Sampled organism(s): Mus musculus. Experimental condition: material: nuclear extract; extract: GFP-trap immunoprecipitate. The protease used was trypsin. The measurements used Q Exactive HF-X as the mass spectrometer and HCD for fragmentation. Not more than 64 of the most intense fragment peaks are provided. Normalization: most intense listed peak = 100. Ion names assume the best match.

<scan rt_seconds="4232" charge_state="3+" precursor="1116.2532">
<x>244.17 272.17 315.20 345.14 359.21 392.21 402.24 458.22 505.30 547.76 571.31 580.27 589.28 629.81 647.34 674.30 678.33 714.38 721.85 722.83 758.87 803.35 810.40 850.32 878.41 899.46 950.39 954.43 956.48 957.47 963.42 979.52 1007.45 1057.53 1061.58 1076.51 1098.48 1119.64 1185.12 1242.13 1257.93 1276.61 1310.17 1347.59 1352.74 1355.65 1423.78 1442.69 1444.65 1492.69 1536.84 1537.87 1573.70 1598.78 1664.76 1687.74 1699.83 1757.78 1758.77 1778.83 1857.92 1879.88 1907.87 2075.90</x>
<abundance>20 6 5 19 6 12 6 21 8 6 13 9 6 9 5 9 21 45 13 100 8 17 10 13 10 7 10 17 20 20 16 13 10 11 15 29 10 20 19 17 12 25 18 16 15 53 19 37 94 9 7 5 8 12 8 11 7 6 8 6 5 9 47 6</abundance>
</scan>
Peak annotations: 392.21 (y4); 505.30 (y5 +I); 1061.58 (y10); 1352.74 (y12 +YK); 1423.78 (y13 +A); 1536.84 (y14 +I); 1310.17 (y23^2); 979.52 (b9); 758.87 (b14-18^2)
Peptide call: VLESVTVHNPENQSYLIAYKDSQLIISSAK
How sure: 0.90
Runners-up: none in contention
Modifications: none; Theoretical neutral mass: 3345.7456 Da; Mass error: -2.3 ppm; Intensity explained: 11%; Protein: Wings apart-like protein homolog (Wapl, Q65Z40); Protein positions: 867-896; Organism: Mus musculus; Residues whose order the peaks leave open: V1-V7, H8-N9, P10-L16, Y19-K20, D21-I25, S27-K30